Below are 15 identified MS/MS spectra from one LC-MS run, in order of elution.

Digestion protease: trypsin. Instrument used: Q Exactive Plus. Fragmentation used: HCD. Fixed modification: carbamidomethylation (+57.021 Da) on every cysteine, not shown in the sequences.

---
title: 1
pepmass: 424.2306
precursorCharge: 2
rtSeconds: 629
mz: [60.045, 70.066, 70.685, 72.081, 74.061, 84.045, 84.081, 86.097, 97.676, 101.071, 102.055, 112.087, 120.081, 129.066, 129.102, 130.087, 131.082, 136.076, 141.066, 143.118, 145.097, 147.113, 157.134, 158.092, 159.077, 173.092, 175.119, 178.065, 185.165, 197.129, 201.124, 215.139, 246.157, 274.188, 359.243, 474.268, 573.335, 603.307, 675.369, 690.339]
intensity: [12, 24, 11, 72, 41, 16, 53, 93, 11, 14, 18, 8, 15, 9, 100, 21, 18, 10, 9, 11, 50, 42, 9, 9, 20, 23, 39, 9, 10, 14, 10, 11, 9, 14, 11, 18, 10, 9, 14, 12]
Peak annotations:
147.113,y1
675.369,y6
173.092,b2
129.102,y1-18
130.087,y1-17
74.061,a1
145.097,a2
84.045,immonium E-18
84.081,immonium K-17
86.097,immonium L/I
102.055,immonium E
Possible peptides: {"TANATLEK": "very likely, 90%"}
Cleavages seen: 2 of 7
Stretches of unproven order: T1-A2, N3-E7

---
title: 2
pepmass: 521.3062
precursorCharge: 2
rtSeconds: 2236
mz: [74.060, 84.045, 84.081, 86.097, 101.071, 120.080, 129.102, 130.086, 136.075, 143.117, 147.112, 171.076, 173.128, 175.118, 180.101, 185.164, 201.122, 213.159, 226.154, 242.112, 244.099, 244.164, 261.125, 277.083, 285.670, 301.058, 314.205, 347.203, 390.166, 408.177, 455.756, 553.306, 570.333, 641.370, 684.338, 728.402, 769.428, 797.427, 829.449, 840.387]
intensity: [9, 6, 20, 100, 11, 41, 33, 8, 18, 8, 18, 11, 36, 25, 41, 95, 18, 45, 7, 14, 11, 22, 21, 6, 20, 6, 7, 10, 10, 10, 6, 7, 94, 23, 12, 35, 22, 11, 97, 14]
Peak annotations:
175.118,y1
570.333,y5
285.670,y5^2+
641.370,y6
728.402,y7
829.449,y8
213.159,b2
314.205,b3
553.306,y5-17
455.756,y9-18^2+
185.164,a2
173.128,int. VT-28
201.122,int. VT
74.060,immonium T
84.045,immonium Q-17
86.097,immonium L/I
101.071,immonium Q
Possible peptides: {"LVTSAPAQVR": "near certain, 99%"}
Cleavages seen: 5 of 9
Stretches of unproven order: L1-V2, P6-V9

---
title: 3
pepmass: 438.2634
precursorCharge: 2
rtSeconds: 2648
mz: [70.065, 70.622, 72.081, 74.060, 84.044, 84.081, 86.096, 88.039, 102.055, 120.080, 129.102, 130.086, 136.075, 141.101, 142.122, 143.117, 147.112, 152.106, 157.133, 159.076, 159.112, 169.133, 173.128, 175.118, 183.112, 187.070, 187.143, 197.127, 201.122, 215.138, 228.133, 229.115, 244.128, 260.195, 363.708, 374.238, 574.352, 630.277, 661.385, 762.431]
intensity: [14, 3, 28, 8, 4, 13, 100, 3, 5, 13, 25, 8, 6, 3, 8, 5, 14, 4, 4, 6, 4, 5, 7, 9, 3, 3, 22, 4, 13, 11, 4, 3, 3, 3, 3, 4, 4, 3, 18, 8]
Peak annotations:
147.112,y1
260.195,y2
374.238,y4
574.352,y6
661.385,y7
762.431,y8
215.138,b2
129.102,y1-18
130.086,y1-17
197.127,b2-18
187.143,a2
173.128,int. SL-28
183.112,int. SL-18
201.122,int. SL
228.133,int. LGG
74.060,immonium T
84.081,immonium K-17
86.096,immonium L/I
Possible peptides: {"LTSSLGGIK": "near certain, 99%"}
Cleavages seen: 6 of 8
Stretches of unproven order: S4-L5

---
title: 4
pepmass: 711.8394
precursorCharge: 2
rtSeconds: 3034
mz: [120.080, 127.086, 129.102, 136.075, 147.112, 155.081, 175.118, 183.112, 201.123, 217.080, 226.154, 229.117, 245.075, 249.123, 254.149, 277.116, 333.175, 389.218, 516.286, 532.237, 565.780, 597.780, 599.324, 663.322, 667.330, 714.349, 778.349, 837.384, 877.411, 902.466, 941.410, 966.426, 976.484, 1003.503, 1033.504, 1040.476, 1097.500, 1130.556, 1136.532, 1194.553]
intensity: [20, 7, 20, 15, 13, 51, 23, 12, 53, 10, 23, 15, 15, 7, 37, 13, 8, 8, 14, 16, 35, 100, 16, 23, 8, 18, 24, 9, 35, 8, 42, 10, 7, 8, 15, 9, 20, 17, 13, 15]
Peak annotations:
175.118,y1
516.286,y5
663.322,y6
778.349,y7
941.410,y8
1040.476,y9
1097.500,y10
1194.553,y11
597.780,y11^2+
229.117,b2
599.324,y6-64
714.349,y7-64
877.411,y8-64
976.484,y9-64
1033.504,y10-64
1130.556,y11-64
565.780,y11-64^2+
201.123,a2
127.086,int. PG-28
155.081,int. PG
254.149,int. VPG
532.237,int. PGVYD
136.075,immonium Y
Possible peptides: {"EVPGVYDM[+15.9949]GNAVR": "near certain, 99%"}
Cleavages seen: 8 of 12
Stretches of unproven order: E1-V2, G9-V12

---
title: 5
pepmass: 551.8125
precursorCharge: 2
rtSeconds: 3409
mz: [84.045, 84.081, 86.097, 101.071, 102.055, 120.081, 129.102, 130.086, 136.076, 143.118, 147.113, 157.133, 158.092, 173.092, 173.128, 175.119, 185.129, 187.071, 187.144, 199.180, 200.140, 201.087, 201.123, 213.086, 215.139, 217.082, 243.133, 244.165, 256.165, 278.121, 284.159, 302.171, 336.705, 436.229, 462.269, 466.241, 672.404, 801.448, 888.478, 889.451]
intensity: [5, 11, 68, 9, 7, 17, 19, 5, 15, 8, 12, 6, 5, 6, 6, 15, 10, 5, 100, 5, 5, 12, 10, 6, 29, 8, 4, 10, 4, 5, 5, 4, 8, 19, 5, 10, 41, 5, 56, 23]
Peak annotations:
175.119,y1
462.269,y4
672.404,y6
336.705,y6^2+
801.448,y7
888.478,y8
215.139,b2
302.171,b3
158.092,y1-17
436.229,y8-17^2+
284.159,b3-18
187.144,a2
173.128,int. IS-28
201.123,int. IS
217.082,int. SE
84.045,immonium E-18
86.097,immonium L/I
102.055,immonium E
Possible peptides: {"TISEPLSVTR": "very likely, 90%"}
Cleavages seen: 5 of 9
Stretches of unproven order: T1-I2, P5-L6, S7-T9

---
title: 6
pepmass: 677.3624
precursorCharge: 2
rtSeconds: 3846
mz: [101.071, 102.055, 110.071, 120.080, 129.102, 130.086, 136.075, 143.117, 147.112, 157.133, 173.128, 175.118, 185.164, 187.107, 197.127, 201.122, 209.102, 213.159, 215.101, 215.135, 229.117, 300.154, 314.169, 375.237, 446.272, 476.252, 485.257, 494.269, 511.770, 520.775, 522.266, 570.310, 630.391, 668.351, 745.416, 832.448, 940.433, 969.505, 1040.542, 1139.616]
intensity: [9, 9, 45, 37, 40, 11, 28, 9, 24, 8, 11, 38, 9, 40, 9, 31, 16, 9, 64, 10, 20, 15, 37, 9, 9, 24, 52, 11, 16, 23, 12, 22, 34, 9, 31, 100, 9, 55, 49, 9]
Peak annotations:
175.118,y1
375.237,y3
446.272,y4
630.391,y6
745.416,y7
832.448,y8
969.505,y9
485.257,y9^2+
1040.542,y10
520.775,y10^2+
1139.616,y11
570.310,y11^2+
215.101,b2
314.169,b3
522.266,b5
476.252,y9-18^2+
511.770,y10-18^2+
187.107,a2
494.269,a5
668.351,precursor-18^2+
173.128,int. SL-28
201.122,int. SL
209.102,int. AH
300.154,int. DAL
110.071,immonium H
Possible peptides: {"DVVAHSDALASLR": "near certain, 99%"}
Cleavages seen: 9 of 12
Stretches of unproven order: D1-V2, A8-L9, S11-L12

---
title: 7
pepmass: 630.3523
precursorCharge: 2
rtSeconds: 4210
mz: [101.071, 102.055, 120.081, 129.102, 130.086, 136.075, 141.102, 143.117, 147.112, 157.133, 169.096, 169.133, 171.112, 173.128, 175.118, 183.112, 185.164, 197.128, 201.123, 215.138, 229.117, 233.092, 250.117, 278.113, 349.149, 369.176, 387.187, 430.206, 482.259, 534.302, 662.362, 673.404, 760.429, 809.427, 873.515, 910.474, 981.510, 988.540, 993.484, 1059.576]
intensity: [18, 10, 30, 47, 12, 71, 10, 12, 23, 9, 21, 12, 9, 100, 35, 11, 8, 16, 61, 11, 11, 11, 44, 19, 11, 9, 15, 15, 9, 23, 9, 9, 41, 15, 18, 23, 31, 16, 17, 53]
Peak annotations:
175.118,y1
760.429,y7
873.515,y8
988.540,y9
1059.576,y10
201.123,b2
387.187,b4
183.112,b2-18
369.176,b4-18
482.259,b5-18
173.128,a2
143.117,int. VA-28
171.112,int. VA
229.117,int. DI
Possible peptides: {"TVADISNATVLR": "near certain, 99%"}
Cleavages seen: 5 of 11
Stretches of unproven order: T1-V2, S6-L11

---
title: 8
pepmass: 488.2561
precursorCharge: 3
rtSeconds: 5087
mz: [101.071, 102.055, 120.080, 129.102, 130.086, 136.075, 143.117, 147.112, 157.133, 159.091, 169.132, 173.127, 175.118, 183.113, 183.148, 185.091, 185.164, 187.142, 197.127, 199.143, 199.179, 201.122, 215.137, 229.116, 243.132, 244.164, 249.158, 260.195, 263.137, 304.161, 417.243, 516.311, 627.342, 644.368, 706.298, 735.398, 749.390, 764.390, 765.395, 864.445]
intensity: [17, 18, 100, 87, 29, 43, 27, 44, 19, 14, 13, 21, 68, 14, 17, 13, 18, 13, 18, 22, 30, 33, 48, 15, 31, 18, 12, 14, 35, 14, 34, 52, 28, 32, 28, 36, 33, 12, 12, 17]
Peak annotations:
175.118,y1
304.161,y2
417.243,y3
516.311,y4
644.368,y5
706.298,b6
627.342,y5-17
101.071,immonium Q
102.055,immonium E
120.080,immonium F
Possible peptides: {"ADDKFEIQVLER": "near certain, 99%"}
Cleavages seen: 6 of 11
Stretches of unproven order: A1-E6

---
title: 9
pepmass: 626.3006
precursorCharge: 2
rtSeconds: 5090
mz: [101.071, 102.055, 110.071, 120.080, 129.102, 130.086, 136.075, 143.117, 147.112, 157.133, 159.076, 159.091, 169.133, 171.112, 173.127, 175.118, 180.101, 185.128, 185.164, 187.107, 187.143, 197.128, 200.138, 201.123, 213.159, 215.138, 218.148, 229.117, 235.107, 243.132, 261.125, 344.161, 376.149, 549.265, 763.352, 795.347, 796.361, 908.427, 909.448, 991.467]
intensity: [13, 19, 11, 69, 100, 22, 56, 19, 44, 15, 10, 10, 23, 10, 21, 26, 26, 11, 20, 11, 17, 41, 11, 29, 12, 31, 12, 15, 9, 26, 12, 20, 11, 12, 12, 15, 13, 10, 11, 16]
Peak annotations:
147.112,y1
549.265,y4
763.352,y6
991.467,y8
261.125,b2
376.149,b3
129.102,y1-18
130.086,y1-17
197.128,b2-64
159.091,immonium W
Possible peptides: {"LM[+15.9949]DIVDWTDK": "near certain, 99%"}
Cleavages seen: 5 of 9
Stretches of unproven order: L1-M2, V5-D6, W7-D9

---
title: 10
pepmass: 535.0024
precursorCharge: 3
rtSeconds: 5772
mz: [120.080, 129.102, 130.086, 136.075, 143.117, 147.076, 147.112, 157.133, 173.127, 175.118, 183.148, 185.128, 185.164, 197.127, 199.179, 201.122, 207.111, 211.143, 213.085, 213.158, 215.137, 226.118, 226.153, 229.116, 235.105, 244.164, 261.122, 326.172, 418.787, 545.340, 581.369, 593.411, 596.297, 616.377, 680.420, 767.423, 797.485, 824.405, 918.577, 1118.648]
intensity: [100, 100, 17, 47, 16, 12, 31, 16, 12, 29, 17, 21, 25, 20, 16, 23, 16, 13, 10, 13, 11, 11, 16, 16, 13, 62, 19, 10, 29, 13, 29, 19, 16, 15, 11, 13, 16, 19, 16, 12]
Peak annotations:
147.112,y1
244.164,y2
418.787,y7^2+
581.369,y10^2+
767.423,b7
680.420,b12^2+
129.102,y1-18
130.086,y1-17
226.153,y2-18
326.172,int. PLD
Possible peptides: {"KLAEPLDIRPLLPK": "very likely, 90%"}
Cleavages seen: 4 of 13
Stretches of unproven order: K1-E4, P5-D7, I8-L12

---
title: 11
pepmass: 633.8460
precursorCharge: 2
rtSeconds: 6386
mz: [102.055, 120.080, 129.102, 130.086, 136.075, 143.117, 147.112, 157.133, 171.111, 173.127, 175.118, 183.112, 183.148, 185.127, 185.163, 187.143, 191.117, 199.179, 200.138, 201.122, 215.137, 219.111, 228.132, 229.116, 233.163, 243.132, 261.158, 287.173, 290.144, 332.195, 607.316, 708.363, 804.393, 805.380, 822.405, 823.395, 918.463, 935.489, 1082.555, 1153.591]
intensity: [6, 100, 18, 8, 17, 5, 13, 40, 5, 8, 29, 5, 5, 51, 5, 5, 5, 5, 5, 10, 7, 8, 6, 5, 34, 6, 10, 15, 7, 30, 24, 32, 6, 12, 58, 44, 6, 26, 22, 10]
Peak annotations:
175.118,y1
290.144,y2
607.316,y5
708.363,y6
822.405,y7
935.489,y8
1082.555,y9
1153.591,y10
185.127,b2
332.195,b3
804.393,y7-18
805.380,y7-17
918.463,y8-17
157.133,a2
191.117,int. AF-28
200.138,int. IN-28
201.122,int. LD-28
219.111,int. AF
228.132,int. IN
229.116,int. LD
233.163,int. FI-28
261.158,int. FI
120.080,immonium F
Possible peptides: {"IAFINTGFLDR": "near certain, 99%"}
Cleavages seen: 8 of 10
Stretches of unproven order: G7-L9

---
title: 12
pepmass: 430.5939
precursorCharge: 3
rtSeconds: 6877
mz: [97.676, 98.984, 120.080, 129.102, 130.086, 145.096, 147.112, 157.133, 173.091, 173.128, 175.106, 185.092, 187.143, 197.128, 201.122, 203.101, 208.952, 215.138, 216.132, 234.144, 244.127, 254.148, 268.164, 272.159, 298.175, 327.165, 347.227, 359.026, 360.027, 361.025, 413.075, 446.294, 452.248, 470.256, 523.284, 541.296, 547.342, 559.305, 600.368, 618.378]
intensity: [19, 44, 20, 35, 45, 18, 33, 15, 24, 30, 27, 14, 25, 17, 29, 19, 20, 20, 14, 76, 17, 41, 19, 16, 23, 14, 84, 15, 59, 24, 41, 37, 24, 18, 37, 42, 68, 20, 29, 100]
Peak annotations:
147.112,y1
234.144,y2
347.227,y3
446.294,y4
547.342,y5
618.378,y6
203.101,b2
559.305,b6
129.102,y1-18
130.086,y1-17
216.132,y2-18
215.138,y4-17^2+
600.368,y6-18
185.092,b2-18
298.175,b3-18
470.256,b5-18
541.296,b6-18
175.106,a2
145.096,int. TA-28
173.091,int. TA
173.128,int. TV-28
201.122,int. TV
244.127,int. TAA
254.148,int. ATV-18
272.159,int. ATV
Possible peptides: {"TTLTAAIATVLSK": "near certain, 99%"}
Cleavages seen: 8 of 12
Stretches of unproven order: L3-A6

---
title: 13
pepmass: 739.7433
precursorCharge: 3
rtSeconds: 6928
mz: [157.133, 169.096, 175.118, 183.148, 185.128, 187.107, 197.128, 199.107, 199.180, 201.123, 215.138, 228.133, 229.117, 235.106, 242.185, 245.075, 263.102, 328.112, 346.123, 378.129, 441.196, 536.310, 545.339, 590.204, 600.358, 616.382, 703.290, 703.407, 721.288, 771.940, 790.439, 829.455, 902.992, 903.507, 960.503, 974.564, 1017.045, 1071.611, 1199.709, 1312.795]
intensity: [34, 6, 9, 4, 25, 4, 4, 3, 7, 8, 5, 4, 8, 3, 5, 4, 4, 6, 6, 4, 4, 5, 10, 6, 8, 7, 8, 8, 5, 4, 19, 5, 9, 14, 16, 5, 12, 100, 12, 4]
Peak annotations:
175.118,y1
545.339,y5
616.382,y6
703.407,y7
790.439,y8
974.564,y10
1071.611,y11
536.310,y11^2+
1199.709,y12
600.358,y12^2+
1312.795,y13
771.940,y15^2+
829.455,y16^2+
902.992,y17^2+
960.503,y18^2+
1017.045,y19^2+
185.128,b2
157.133,a2
169.096,int. PA
197.128,int. TL-18
201.123,int. LS
215.138,int. TL
229.117,int. ID
235.106,int. DF-28
242.185,int. LK
245.075,int. DE
263.102,int. DF
328.112,int. DET-18
346.123,int. DET
378.129,int. DFD
Possible peptides: {"ALIDFDETLKPALSSAGLVTR": "near certain, 99%"}
Cleavages seen: 14 of 20
Stretches of unproven order: A1-L2, E7-T8, A12-L13, G17-T20

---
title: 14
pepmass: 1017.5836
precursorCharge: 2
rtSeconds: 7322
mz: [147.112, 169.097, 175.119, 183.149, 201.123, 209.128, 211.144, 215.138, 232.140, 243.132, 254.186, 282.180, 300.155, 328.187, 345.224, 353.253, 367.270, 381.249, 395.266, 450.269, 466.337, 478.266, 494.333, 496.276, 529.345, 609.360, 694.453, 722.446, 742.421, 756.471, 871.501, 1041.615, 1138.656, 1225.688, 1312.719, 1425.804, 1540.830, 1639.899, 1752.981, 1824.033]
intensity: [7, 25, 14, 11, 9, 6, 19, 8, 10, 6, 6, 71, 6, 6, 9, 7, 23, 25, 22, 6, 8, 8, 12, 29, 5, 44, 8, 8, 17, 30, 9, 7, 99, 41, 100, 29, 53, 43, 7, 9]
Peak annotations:
175.119,y1
232.140,y2
345.224,y3
529.345,y5
756.471,y7
871.501,y8
1138.656,y11
1225.688,y12
1312.719,y13
1425.804,y14
1540.830,y15
1639.899,y16
1752.981,y17
1824.033,y18
211.144,b2
282.180,b3
395.266,b4
494.333,b5
609.360,b6
722.446,b7
183.149,a2
254.186,a3
367.270,a4
466.337,a5
694.453,a7
169.097,int. PA
201.123,int. IS
328.187,int. IVD
381.249,int. PAIV
496.276,int. PAIVD
Possible peptides: {"IPAIVDISSPGIDNLALLGR": "near certain, 99%"}
Cleavages seen: 14 of 19
Stretches of unproven order: I1-P2, P10-I12, N14-L15, A16-L17

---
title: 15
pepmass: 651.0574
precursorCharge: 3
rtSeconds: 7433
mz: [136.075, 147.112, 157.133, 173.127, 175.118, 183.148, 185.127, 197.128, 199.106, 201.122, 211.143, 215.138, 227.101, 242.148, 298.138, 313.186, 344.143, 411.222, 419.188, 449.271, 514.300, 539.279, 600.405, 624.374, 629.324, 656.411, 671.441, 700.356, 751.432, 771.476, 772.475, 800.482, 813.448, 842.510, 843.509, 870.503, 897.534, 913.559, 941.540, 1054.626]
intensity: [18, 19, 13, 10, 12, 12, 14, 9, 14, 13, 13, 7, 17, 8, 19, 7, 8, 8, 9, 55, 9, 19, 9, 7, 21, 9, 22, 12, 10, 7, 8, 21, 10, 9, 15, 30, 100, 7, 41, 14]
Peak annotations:
147.112,y1
600.405,y5
671.441,y6
800.482,y7
897.534,y8
449.271,y8^2+
656.411,b6
870.503,b8
941.540,b9
1054.626,b10
842.510,a8
157.133,int. AL-28
183.148,int. LP-28
185.127,int. AL
199.106,int. PE-28
211.143,int. LP
227.101,int. PE
242.148,int. LQ
298.138,int. PEA
313.186,int. ALQ
411.222,int. ALPE
419.188,int. FGVD
514.300,int. PIFGV
539.279,int. PEALQ
629.324,int. PIFGVD
Possible peptides: {"KLPIFGVDALPEALQLVK": "very likely, 90%"}
Cleavages seen: 8 of 17
Stretches of unproven order: K1-G6, V7-D8, L14-V17